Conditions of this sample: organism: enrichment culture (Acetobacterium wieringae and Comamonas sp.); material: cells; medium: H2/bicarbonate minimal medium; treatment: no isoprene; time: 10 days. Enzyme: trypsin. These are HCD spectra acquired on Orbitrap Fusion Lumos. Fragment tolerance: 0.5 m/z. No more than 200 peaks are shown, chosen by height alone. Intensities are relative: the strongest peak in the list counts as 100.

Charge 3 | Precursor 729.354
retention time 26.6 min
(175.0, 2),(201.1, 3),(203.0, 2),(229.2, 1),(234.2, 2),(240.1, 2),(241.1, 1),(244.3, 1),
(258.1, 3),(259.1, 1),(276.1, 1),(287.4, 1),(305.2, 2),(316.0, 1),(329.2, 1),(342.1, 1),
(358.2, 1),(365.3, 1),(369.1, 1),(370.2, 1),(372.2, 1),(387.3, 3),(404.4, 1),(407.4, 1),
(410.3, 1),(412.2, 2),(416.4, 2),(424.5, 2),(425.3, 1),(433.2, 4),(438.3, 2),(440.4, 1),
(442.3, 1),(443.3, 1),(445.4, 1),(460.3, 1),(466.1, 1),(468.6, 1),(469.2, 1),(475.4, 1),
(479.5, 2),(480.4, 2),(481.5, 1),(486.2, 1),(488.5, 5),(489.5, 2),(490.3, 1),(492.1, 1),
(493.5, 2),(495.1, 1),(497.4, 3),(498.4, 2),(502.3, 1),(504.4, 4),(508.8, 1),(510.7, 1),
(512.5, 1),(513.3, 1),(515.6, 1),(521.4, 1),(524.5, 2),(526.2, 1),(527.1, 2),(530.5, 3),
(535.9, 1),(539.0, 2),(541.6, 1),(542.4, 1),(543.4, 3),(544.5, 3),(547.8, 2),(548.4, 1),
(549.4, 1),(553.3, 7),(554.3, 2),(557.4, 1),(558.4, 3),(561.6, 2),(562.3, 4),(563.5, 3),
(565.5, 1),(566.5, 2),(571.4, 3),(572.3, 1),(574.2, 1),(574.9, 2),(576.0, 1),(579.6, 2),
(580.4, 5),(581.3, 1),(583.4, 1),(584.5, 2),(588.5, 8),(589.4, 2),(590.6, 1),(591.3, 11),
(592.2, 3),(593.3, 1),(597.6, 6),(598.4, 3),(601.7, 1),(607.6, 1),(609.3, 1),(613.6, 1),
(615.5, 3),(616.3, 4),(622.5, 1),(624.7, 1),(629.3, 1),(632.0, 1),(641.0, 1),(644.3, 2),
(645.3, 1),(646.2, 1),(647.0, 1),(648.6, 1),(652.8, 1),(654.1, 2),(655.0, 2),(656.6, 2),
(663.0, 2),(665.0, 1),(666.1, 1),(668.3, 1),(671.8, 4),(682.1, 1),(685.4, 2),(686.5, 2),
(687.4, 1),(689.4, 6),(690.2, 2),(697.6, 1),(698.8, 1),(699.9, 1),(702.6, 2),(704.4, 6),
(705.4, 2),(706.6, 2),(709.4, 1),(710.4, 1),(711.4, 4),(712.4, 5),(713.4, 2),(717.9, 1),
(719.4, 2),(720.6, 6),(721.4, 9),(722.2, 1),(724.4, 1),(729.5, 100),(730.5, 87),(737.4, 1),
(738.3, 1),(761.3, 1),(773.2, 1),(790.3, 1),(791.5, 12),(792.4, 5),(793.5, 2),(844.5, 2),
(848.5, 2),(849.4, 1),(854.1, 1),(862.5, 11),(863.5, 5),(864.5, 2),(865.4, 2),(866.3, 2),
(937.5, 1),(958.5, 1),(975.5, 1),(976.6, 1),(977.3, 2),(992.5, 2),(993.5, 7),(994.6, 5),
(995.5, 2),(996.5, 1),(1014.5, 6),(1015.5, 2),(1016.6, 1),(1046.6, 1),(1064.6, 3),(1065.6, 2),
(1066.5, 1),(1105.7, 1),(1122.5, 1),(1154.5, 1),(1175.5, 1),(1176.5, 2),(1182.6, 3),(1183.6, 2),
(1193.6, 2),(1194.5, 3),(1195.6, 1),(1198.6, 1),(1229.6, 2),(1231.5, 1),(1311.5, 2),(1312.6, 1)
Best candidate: QKDHVEQQEAMASLSAQASK
Assignment confidence: 0.99
PTMs: none
Calculated monoisotopic mass: 2185.0433 Da
Backbone bonds with an ion: 11 of 19
Precursor neutral mass: 2185.040 Da
Identified fragments: y2 +SK at 234.2, y3 +A at 305.2, y4 +Q at 433.2, y5 +A at 504.4, y6 +S at 591.3, y7 +L at 704.4, y8 +S at 791.5, y9 +A at 862.5, y11 +AM at 1064.6, b3 +QKD at 372.2, b6 +HVE at 737.4, b6^2 at 369.1, b9 +QQE at 1122.5, b11^2 +AM at 663.0, b2-NH3 at 240.1, b6-H2O at 719.4, b7-NH3 at 848.5, b12-H2O^2 at 689.4, a2 at 229.2, y6 isotope at 592.2, y7 isotope at 705.4, y8 isotope at 792.4, y9 isotope at 863.5, y11 isotope at 1065.6